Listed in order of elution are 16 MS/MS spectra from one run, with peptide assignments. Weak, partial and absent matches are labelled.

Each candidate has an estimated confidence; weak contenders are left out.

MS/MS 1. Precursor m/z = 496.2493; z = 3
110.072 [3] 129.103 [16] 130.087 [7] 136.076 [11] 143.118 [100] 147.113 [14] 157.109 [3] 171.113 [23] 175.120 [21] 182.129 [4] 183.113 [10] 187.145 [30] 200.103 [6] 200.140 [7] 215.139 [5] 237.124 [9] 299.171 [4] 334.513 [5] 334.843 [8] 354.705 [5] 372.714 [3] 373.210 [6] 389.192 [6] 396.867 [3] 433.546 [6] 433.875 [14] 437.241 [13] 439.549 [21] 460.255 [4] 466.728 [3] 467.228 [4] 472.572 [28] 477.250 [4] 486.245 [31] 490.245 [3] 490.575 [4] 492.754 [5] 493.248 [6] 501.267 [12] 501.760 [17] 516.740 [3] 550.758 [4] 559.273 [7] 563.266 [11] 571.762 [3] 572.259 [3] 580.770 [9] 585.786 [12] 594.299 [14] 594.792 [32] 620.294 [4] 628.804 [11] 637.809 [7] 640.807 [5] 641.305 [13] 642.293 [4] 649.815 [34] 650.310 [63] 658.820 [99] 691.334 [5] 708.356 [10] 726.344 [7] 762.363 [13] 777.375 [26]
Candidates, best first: {"AVQADQ[+0.9840]ERERQR": 0.60, "AVQADQERERQ[+0.9840]R": 0.35}
Localization is not certain.
Protein: Leucine-rich repeat-containing protein 59 (Lrrc59, Q922Q8)
Precursor neutral mass: 1485.726 Da
Peak labels for the first candidate:
143.118: a2
157.109: y1-H2O
171.113: b2
175.120: y1
200.103: internal QA
299.171: b3
372.714: y5^2
437.241: y6^2
439.549: y10^3
467.228: b5-H2O
472.572: y11^3
490.245: precursor-H2O^3
490.575: precursor-NH3^3
492.754: y7-H2O^2
493.248: y7-NH3^2
501.760: y7^2
550.758: y8-NH3^2
559.273: y8^2
585.786: y9-H2O^2
594.792: y9^2
649.815: y10-H2O^2
650.310: y10-NH3^2
658.820: y10^2
708.356: y11^2

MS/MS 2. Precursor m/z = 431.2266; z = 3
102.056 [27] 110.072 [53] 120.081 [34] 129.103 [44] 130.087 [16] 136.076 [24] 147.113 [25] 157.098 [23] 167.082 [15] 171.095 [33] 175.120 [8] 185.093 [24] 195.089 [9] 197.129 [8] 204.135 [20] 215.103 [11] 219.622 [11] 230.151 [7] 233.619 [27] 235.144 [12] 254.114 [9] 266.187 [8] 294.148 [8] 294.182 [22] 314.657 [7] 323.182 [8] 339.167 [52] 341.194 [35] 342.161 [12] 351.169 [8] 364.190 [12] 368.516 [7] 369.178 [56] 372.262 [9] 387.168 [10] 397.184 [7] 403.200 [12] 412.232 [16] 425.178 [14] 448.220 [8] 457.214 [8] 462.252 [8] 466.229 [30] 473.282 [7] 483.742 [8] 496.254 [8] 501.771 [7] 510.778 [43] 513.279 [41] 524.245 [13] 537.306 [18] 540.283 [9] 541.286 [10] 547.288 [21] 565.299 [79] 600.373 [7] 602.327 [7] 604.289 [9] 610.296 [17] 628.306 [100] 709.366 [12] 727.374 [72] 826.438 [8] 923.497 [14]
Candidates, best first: {"PSSPPVVDTAHGK": 0.99}
Precursor mass error: +0.9 ppm
Protein: Carboxylesterase 1F (Ces1f, Q91WU0)
Precursor neutral mass: 1290.658 Da
Peak labels:
110.072: imm. H
129.103: y1-H2O
130.087: y1-NH3
147.113: y1
157.098: a2
167.082: b2-H2O
185.093: b2
195.089: internal HG
197.129: internal PV
204.135: y2
215.103: internal VD
254.114: b3-H2O
294.182: internal PPV
314.657: y6^2
323.182: y3-H2O
341.194: y3
351.169: b4-H2O
364.190: y7^2
369.178: b4
412.232: y4
425.178: internal DTAH
448.220: b5-H2O
462.252: y9^2
466.229: b5
496.254: y5-NH3
501.771: y10-H2O^2
510.778: y10^2
513.279: y5
537.306: a6
547.288: b6-H2O
565.299: b6
610.296: y6-H2O
628.306: y6
709.366: y7-H2O
727.374: y7
826.438: y8
923.497: y9

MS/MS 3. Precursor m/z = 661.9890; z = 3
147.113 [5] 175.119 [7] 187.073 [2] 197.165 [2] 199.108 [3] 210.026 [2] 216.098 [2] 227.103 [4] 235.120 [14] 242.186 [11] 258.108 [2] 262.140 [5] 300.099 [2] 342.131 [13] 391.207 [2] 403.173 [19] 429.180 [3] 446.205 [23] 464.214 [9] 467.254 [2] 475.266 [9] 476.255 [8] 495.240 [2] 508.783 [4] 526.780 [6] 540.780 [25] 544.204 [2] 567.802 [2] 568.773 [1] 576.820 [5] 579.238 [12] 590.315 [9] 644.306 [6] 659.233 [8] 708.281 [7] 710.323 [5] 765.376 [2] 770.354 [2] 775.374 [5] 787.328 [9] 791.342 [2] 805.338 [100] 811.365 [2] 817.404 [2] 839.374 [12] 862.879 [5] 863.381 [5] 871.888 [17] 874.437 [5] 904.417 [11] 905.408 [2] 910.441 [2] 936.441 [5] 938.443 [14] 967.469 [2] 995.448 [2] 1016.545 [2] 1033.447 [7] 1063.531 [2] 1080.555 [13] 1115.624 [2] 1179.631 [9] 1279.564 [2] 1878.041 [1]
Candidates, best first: {"IKPHLM[+15.9949]SQEVPEDW[+15.9949]DK": 0.75, "IKPH[+15.9949]LMSQEVPEDW[+15.9949]DK": 0.05, "IKP[+15.9949]HLMSQEVPEDW[+15.9949]DK": 0.05}
Localization is not certain.
Protein: Protein disulfide-isomerase (P4hb, P09103)
Precursor neutral mass: 1982.945 Da
Peak labels for the first candidate:
147.113: y1
199.108: internal PE-CO
216.098: internal SQ
227.103: internal PE
235.120: internal PH
242.186: b2
258.108: internal QE
262.140: y2
342.131: internal PED
403.173: y6^2
446.205: y3-H2O
464.214: y3
467.254: b8-H2O^2
476.255: b8^2
495.240: internal PHLM[+15.9949]
540.780: b9^2
544.204: internal PEDW[+15.9949]
579.238: y4
590.315: b10^2
659.233: internal PEDW[+15.9949]D
708.281: y5
787.328: y6-H2O
805.338: y6
862.879: y14-H2O^2
863.381: y14-NH3^2
871.888: y14^2
1033.447: y8
1063.531: b9-NH3
1080.555: b9
1115.624: b10-CH4SO
1179.631: b10

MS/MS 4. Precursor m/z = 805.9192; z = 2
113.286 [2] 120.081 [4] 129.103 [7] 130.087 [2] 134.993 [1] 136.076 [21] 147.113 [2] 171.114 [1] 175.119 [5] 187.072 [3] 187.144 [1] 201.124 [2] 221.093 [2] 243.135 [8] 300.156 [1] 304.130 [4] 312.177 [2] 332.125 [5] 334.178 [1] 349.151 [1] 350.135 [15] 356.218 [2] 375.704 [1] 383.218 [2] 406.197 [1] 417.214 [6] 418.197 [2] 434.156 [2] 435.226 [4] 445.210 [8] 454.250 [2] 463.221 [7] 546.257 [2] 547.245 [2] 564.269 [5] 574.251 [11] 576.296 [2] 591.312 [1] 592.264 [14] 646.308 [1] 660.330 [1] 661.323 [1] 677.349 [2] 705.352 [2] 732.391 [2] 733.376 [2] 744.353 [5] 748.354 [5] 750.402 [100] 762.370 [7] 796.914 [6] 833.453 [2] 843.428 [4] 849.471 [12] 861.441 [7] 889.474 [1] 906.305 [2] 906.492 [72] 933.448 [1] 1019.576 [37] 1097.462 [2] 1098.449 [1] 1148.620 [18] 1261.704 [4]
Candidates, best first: {"EGYLQ[+0.9840]IGVPAQAAHR": 0.99}
Precursor mass error: +1.6 ppm
Protein: Liver carboxylesterase 1 (Ces1, Q8VCC2)
Precursor neutral mass: 1609.824 Da
Peak labels:
136.076: imm. Y
171.114: internal IG
175.119: y1
187.072: b2
221.093: internal GY
243.135: internal LQ[+0.9840]
300.156: internal Q[+0.9840]IG
312.177: y2
332.125: b3-H2O
334.178: internal GYL
350.135: b3
356.218: internal LQ[+0.9840]I
375.704: y7^2
383.218: y3
406.197: internal YLQ[+0.9840]
435.226: a4
445.210: b4-H2O
454.250: y4
463.221: b4
564.269: a5
574.251: b5-H2O
592.264: b5
677.349: a6
705.352: b6
733.376: y7-NH3
744.353: b7-H2O
750.402: y7
762.370: b7
796.914: precursor-H2O^2
843.428: b8-H2O
849.471: y8
861.441: b8
889.474: y9-NH3
906.492: y9
1019.576: y10
1148.620: y11
1261.704: y12

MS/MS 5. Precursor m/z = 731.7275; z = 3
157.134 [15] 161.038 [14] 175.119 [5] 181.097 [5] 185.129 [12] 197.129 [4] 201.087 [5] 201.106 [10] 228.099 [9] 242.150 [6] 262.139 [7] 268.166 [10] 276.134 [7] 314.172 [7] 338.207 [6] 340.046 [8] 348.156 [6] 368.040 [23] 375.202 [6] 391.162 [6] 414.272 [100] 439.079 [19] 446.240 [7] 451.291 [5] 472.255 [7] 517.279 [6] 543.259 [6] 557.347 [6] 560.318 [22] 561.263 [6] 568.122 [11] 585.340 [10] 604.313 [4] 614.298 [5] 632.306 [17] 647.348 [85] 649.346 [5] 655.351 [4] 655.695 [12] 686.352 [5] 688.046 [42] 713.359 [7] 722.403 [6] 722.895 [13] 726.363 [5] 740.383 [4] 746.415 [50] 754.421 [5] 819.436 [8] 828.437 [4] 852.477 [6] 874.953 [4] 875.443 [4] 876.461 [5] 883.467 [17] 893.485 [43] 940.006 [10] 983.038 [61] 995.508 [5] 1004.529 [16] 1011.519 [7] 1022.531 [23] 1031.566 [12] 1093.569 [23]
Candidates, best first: {"ALELQGVRAAEAGDLHTALEK via the M+1 peak": 0.55, "something unlisted": 0.45}
Precursor neutral mass: 2192.161 Da (M+1 peak)
Peak labels:
157.134: a2
185.129: b2
314.172: b3
819.436: y16^2
874.953: y17-NH3^2
883.467: y17^2
940.006: y18^2
1004.529: y19^2

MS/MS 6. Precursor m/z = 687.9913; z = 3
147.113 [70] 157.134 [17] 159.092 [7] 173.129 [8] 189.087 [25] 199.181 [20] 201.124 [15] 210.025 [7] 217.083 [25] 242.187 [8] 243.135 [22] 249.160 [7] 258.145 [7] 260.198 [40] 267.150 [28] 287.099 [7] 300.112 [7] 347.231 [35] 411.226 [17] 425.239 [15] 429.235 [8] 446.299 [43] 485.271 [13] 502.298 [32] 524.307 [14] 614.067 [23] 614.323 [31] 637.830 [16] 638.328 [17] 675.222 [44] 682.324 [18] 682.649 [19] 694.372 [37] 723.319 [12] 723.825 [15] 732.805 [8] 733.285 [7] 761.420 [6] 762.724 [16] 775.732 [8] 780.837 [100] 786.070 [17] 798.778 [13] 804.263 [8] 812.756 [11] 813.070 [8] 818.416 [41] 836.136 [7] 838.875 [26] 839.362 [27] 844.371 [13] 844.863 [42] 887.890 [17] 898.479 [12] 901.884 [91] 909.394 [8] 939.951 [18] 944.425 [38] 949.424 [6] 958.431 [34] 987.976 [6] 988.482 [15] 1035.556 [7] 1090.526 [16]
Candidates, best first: {"C[+39.9949]REMDEQIRLMDQNLK": 0.75, "something unlisted": 0.25}
Precursor neutral mass: 2060.952 Da
Peak labels:
147.113: y1
242.187: y2-H2O
260.198: y2
300.112: b2
485.271: y4-NH3
502.298: y4
675.222: b5
694.372: y11^2
723.319: b11^2
723.825: b11^2 isotope
780.837: b12^2
804.263: b6
844.863: b13^2
901.884: b14^2
949.424: b15-H2O^2
958.431: b15^2

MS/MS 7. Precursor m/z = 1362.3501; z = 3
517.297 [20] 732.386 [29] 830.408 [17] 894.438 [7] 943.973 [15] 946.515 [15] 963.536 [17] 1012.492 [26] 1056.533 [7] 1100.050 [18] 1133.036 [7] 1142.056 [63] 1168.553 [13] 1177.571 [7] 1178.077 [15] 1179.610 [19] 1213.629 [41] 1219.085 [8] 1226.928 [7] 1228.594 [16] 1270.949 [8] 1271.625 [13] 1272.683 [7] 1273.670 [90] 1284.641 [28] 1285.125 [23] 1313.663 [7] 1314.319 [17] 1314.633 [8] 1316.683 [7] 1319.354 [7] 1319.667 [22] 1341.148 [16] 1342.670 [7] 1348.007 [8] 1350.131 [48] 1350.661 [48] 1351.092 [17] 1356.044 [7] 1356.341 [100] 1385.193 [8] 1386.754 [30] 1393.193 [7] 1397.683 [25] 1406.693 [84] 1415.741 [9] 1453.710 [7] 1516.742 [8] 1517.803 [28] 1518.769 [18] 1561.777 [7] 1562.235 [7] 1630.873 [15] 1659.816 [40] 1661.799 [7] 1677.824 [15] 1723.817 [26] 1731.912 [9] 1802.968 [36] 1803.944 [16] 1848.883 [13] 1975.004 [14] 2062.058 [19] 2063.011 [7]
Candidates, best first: {"EGRVISHAISEHVEDAGVHSGDATLMLPTQ[+0.9840]TISQGAIEK": 0.95}
Precursor mass error: +2.8 ppm
Protein: Carbamoyl-phosphate synthase [ammonia], mitochondrial (Cps1, Q8C196)
Precursor neutral mass: 4084.028 Da
Peak labels:
517.297: y5
732.386: y7
830.408: b15^2
894.438: b17^2
943.973: b18^2
946.515: y9
963.536: b9
1012.492: b19^2
1100.050: y21^2
1133.036: b22-H2O^2
1142.056: b22^2
1168.553: b23-H2O^2
1177.571: b23^2
1178.077: y23^2
1179.610: b11
1213.629: y24^2
1219.085: b24-H2O^2
1273.670: y12
1284.641: b25^2
1316.683: b12
1341.148: b26-H2O^2
1350.131: b26^2
1356.341: precursor-H2O^3
1385.193: y27^2
1386.754: y13
1397.683: b27-H2O^2
1406.693: b27^2
1415.741: b13
1453.710: y28^2
1517.803: y14
1561.777: y30^2
1630.873: y15
1659.816: b15
1731.912: y16
1802.968: y17
1848.883: b36^2
1975.004: y19
2062.058: y20

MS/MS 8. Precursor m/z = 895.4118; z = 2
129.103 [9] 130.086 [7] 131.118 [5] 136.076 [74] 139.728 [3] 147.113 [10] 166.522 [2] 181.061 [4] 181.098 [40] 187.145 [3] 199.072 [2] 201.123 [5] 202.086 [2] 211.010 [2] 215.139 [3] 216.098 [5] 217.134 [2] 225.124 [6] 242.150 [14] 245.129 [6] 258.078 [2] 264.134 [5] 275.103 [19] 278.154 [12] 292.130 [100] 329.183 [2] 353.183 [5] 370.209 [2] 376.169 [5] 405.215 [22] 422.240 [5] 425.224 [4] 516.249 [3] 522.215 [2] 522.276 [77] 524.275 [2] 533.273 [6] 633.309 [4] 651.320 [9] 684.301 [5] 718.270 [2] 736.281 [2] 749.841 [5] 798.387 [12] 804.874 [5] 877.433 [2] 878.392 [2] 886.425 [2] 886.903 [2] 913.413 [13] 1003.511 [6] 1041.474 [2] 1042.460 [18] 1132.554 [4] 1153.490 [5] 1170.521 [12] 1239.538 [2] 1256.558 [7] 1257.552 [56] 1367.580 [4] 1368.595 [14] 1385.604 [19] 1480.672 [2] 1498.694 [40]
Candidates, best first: {"YQLQSQEN[+0.9840]FEPFMK": 0.99}
Precursor mass error: +3.4 ppm
Protein: Fatty acid-binding protein, liver (Fabp1, P12710)
Precursor neutral mass: 1788.809 Da
Peak labels:
129.103: y1-H2O
130.086: y1-NH3
136.076: imm. Y
147.113: y1
216.098: internal QS
217.134: internal PF-CO
242.150: internal QL
245.129: internal PF
264.134: a2
275.103: b2-NH3
278.154: y2
292.130: b2
329.183: internal LQS
370.209: internal QLQ
376.169: internal PFM
405.215: b3
425.224: y3
516.249: b4-NH3
522.276: y4
533.273: b4
633.309: y5-H2O
651.320: y5
684.301: y11-H2O^2
798.387: y6
804.874: y13-H2O^2
886.903: precursor-NH3^2
913.413: y7
1042.460: y8
1153.490: y9-NH3
1170.521: y9
1239.538: y10-H2O
1257.552: y10
1368.595: y11-NH3
1385.604: y11
1480.672: y12-H2O
1498.694: y12

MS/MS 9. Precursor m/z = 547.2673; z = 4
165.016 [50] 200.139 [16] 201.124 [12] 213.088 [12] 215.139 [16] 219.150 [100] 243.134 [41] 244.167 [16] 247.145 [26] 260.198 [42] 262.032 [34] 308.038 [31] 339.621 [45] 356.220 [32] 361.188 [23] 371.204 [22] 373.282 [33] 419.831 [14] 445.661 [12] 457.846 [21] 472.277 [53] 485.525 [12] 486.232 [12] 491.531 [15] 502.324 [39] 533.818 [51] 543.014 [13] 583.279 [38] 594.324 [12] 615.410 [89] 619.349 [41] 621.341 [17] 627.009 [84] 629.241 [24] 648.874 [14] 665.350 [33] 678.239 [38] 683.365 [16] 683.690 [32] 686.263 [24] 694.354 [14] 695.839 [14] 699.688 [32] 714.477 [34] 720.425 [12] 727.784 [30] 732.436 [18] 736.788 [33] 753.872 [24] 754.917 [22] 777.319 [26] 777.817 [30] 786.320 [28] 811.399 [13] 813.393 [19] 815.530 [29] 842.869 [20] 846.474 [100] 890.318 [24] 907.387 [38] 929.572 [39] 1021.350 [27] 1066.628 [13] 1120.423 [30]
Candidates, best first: no confident match
Precursor neutral mass: 2185.040 Da

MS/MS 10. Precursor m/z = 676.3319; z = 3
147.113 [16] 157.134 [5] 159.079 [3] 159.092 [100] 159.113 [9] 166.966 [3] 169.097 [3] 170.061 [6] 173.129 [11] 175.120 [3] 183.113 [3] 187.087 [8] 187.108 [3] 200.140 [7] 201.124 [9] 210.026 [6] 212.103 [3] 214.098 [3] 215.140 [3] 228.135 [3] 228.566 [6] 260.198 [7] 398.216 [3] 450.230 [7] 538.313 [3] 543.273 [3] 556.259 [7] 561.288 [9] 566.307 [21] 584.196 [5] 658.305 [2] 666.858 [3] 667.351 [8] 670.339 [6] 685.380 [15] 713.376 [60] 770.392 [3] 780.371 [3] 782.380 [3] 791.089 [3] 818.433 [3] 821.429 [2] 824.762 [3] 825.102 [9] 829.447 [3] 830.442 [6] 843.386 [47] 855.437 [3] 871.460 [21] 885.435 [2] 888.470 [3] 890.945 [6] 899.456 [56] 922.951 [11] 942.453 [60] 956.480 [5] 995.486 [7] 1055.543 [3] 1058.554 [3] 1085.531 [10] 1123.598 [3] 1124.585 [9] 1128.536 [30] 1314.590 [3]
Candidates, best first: {"RGPSPAFWWVN[-17.0265]GQGDEIK": 0.60, "RGPSPAFWWVNGQ[-17.0265]GDEIK": 0.15, "something unlisted": 0.25}
Localization is not certain.
Precursor neutral mass: 2025.974 Da
Peak labels for the first candidate:
147.113: y1
159.092: imm. W
169.097: internal PA
260.198: y2
398.216: b4
450.230: b8^2
538.313: a6
543.273: b9^2
556.259: y10-NH3^2
561.288: y5
566.307: b6
685.380: a7
713.376: b7
843.386: y8
871.460: a8
899.456: b8
942.453: y9
1085.531: b9
1128.536: y10

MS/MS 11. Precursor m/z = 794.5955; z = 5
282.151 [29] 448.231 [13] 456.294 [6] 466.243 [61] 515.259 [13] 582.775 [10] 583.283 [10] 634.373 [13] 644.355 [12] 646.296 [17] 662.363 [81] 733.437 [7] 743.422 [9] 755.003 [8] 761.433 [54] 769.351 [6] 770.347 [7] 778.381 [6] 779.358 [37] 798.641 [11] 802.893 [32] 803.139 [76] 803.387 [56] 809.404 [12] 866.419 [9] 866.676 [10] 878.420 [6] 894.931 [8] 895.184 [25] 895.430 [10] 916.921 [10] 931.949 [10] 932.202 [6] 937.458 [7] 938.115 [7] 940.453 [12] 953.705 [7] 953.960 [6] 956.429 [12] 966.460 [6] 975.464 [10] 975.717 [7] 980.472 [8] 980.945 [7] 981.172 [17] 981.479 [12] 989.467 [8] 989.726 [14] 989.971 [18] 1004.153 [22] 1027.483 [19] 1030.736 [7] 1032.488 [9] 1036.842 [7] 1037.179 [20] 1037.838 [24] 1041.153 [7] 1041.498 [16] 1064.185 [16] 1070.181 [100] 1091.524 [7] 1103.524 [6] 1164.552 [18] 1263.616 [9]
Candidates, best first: unidentified
Precursor neutral mass: 3967.941 Da

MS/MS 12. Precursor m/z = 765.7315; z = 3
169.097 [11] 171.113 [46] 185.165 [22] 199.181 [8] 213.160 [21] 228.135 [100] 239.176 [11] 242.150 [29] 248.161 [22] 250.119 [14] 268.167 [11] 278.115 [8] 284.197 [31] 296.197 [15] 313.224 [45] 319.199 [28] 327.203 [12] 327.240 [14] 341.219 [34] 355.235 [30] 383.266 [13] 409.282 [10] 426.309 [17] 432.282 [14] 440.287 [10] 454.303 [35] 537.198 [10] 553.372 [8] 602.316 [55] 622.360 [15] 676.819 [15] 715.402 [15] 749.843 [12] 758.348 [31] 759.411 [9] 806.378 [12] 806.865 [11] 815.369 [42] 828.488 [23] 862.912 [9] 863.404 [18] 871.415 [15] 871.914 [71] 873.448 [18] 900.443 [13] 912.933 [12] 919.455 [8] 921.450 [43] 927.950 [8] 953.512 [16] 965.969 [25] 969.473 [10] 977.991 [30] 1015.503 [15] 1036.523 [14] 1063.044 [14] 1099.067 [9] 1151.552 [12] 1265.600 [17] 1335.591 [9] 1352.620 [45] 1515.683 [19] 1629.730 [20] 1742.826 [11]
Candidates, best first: {"VAGLLVLNYSNDYNHW[+3.9949]LATK": 0.90}
Precursor mass error: +1.4 ppm
Protein: Carbamoyl-phosphate synthase [ammonia], mitochondrial (Cps1, Q8C196)
Precursor neutral mass: 2294.173 Da
Peak labels:
171.113: b2
185.165: internal LV-CO
213.160: internal LV
228.135: b3
242.150: internal AGL
248.161: y2
250.119: internal NY-CO
278.115: internal NY
284.197: internal GLL
313.224: a4
319.199: y3
327.203: internal VLN
341.219: b4
355.235: internal AGLL
383.266: internal GLLV
426.309: a5
432.282: y4
440.287: internal LVLN
454.303: b5
553.372: b6
622.360: y5
676.819: y11^2
749.843: y12-NH3^2
758.348: y12^2
759.411: y6
806.865: y13-NH3^2
815.369: y13^2
862.912: y14-H2O^2
863.404: y14-NH3^2
871.914: y14^2
912.933: y15-NH3^2
921.450: y15^2
969.473: y16-NH3^2
977.991: y16^2
1015.503: b18-H2O^2
1036.523: y8
1063.044: y18^2
1151.552: y9
1265.600: y10
1335.591: y11-NH3
1352.620: y11
1515.683: y12
1629.730: y13
1742.826: y14

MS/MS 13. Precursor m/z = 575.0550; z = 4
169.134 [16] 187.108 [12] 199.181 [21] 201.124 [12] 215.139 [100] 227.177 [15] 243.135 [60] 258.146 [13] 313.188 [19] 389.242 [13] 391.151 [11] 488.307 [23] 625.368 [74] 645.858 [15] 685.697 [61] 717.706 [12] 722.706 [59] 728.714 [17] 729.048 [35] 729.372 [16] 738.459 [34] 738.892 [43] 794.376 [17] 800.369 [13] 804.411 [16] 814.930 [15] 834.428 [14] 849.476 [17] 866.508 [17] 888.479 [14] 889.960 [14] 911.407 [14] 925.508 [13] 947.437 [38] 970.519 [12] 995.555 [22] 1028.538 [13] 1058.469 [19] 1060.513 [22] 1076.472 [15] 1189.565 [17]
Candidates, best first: {"IEDN[-17.0265]GNFRLFLEQIHVLEK": 0.35, "IEDNGN[-17.0265]FRLFLEQIHVLEK": 0.35, "something unlisted": 0.30}
Localization is not certain.
Precursor neutral mass: 2296.191 Da
Peak labels for the first candidate:
215.139: a2
243.135: b2
258.146: y2-H2O
313.188: y5^2
389.242: y3
488.307: y4
625.368: y5
685.697: y17^3
717.706: b18^3
728.714: y18^3
729.048: y18^3 isotope
738.459: y6
849.476: y7-NH3
866.508: y7
911.407: b8-H2O
970.519: y16^2
995.555: y8
1189.565: b10

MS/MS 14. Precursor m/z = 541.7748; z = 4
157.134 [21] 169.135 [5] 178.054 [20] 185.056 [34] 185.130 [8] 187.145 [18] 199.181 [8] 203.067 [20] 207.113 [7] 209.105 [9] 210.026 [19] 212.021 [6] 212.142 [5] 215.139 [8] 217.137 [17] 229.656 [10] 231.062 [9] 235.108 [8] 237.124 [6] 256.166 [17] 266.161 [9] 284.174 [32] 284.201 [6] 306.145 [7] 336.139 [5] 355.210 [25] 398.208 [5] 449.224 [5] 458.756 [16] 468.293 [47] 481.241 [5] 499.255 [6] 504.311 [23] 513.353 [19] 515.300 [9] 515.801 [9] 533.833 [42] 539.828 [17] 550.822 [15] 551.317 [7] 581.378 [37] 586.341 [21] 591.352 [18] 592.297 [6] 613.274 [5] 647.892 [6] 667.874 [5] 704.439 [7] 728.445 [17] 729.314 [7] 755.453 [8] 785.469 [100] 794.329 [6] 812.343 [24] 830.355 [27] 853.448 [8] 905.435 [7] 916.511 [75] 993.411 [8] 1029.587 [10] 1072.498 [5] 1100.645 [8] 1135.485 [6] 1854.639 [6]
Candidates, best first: {"DDTKPDGTYAAIMGFILAHK": 0.99}
Precursor mass error: +1.4 ppm
Protein: Amine oxidase [flavin-containing] B (Maob, Q8BW75)
Precursor neutral mass: 2163.070 Da
Peak labels:
157.134: internal AI-CO
185.130: internal AI
203.067: a2
207.113: internal YA-CO
209.105: internal AH
231.062: b2
235.108: internal YA
256.166: internal AAI
266.161: y2-H2O
284.174: y2
306.145: internal YAA
336.139: internal MGF
355.210: y3
398.208: internal KPDG
449.224: internal IMGF
458.756: y8^2
468.293: y4
515.300: y9^2
515.801: y9^2 isotope
550.822: y10^2
581.378: y5
586.341: y11^2
667.874: y12^2
728.445: y6
729.314: b7
785.469: y7
812.343: b8-H2O
830.355: b8
905.435: b17^2
916.511: y8
993.411: b9
1029.587: y9
1100.645: y10
1135.485: b11

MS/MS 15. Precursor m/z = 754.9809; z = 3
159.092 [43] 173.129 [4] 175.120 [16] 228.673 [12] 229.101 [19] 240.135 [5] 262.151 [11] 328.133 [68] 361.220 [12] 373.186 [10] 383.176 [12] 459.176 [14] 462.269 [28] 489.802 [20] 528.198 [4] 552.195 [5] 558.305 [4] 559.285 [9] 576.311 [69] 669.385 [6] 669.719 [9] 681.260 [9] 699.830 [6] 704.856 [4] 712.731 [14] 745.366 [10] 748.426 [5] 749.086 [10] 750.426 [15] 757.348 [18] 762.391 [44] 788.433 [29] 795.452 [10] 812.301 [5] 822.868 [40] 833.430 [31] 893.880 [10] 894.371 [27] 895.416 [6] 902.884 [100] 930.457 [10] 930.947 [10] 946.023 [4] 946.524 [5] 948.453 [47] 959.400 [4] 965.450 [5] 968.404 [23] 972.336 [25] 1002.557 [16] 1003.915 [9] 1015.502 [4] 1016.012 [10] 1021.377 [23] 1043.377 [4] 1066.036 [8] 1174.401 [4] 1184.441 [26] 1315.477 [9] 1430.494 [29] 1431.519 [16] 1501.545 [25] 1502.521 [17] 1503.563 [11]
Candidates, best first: {"C[+39.9949]IAMC[+57.0215]MDRYMDAWNTVSR": 0.75, "something unlisted": 0.25}
Precursor neutral mass: 2261.921 Da
Peak labels:
159.092: imm. W
175.120: y1
229.101: a2
262.151: y2
328.133: b3
361.220: y3
373.186: y6-NH3^2
459.176: b4
462.269: y4
558.305: y5-H2O
559.285: y5-NH3
576.311: y5
699.830: y11^2
745.366: y6-NH3
757.348: y12^2
762.391: y6
822.868: y13^2
833.430: y7
893.880: y14-H2O^2
894.371: y14-NH3^2
902.884: y14^2
948.453: y8
959.400: y15-H2O^2
968.404: y15^2
1003.915: y16^2
1021.377: b8
1184.441: b9
1315.477: b10
1430.494: b11
1501.545: b12

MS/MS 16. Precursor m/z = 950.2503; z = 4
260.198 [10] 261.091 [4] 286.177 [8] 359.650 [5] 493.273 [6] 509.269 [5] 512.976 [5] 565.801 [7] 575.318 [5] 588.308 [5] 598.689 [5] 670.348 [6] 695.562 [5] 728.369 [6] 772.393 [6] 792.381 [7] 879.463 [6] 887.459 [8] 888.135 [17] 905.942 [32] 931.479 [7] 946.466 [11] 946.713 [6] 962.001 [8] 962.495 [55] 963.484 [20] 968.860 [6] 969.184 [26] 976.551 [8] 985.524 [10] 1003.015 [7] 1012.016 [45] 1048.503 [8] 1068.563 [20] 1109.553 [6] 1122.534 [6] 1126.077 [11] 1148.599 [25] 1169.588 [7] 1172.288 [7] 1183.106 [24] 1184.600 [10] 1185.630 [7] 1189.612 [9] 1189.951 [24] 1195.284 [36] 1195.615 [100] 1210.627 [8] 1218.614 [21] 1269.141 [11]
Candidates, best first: {"TIATSQNRIYLTADNLVLNLQ[+0.9840]DESFTRGSDSLIK": 0.75, "TIATSQNRIYLTADNLVLN[+0.9840]LQDESFTRGSDSLIK": 0.10, "something unlisted": 0.15}
Localization is not certain.
Protein: Prohibitin-2 (Phb2, O35129)
Precursor neutral mass: 3796.972 Da
Peak labels for the first candidate:
260.198: y2
286.177: b3
493.273: b9^2
565.801: b10-H2O^2
670.348: y12^2
792.381: y14^2
879.463: b16-H2O^2
905.942: y16^2
962.495: y17^2
976.551: y9
985.524: b9
1003.015: y18-H2O^2
1012.016: y18^2
1068.563: y19^2
1148.599: b10
1183.106: y21^2
1195.284: y32^3
1195.615: y32^3 isotope
1210.627: y11
1218.614: y22^2
1269.141: y23^2

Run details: Biological source: Mus musculus. Sample conditions: material: primary hepatocytes; genotype: liver-specific Cluh knockout. Proteins were proteolysed with trypsin. Fragmentation by HCD; spectra measured on Q Exactive.